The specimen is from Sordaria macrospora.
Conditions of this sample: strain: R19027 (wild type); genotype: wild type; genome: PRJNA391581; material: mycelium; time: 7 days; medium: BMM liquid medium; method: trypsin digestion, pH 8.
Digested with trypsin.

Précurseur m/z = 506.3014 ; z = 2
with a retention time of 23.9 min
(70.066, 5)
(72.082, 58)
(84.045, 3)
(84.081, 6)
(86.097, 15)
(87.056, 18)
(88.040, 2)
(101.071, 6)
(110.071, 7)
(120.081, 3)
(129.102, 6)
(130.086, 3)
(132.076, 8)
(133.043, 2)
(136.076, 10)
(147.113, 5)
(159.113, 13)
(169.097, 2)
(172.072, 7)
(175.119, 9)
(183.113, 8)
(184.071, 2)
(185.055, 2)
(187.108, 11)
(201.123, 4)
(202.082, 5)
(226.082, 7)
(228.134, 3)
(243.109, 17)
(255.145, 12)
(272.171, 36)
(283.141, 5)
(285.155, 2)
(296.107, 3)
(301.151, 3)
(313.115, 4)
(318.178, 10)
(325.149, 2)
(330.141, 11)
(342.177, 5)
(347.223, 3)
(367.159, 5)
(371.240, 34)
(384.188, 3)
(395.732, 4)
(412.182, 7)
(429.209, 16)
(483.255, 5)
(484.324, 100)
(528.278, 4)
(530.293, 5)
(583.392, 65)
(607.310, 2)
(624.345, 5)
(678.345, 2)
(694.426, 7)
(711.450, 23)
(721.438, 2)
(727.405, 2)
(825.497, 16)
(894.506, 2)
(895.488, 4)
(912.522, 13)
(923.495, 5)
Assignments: 70.066 is P immonium | 72.082 is V immonium | 84.045 is Q-NH3 immonium | 86.097 is L/I immonium | 87.056 is N immonium | 101.071 is Q immonium | 159.113 is a2+ | 169.097 is b2-H2O+ | 175.119 is y1+ | 184.071 is internal-SN-H2O | 187.108 is b2+ | 202.082 is internal-SN | 228.134 is internal-QV | 243.109 is internal-NQ | 255.145 is y2-NH3+ | 272.171 is y2+ | 283.141 is b3-H2O+ | 301.151 is b3+ | 330.141 is internal-SNQ | 342.177 is internal-NQV | 371.240 is y3+ | 412.182 is b4-NH3+ | 429.209 is b4+ | 484.324 is y4+ | 528.278 is b5+ | 583.392 is y5+ | 694.426 is y6-NH3+ | 711.450 is y6+ | 825.497 is y7+ | 912.522 is y8+
ID: VSNQVIVPR
Estimated probability: 0.99
Mods: none | Elemental formula: C44H78N14O13 | Theoretical neutral mass: 1010.5873 Da | Explained intensity: 78% | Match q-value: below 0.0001 | From protein: DUF7779 domain-containing protein (SMACR_12808, A0A8S8ZJ90) | Protein positions: 235-243 | Organism: Sordaria macrospora | Order taken from the database: none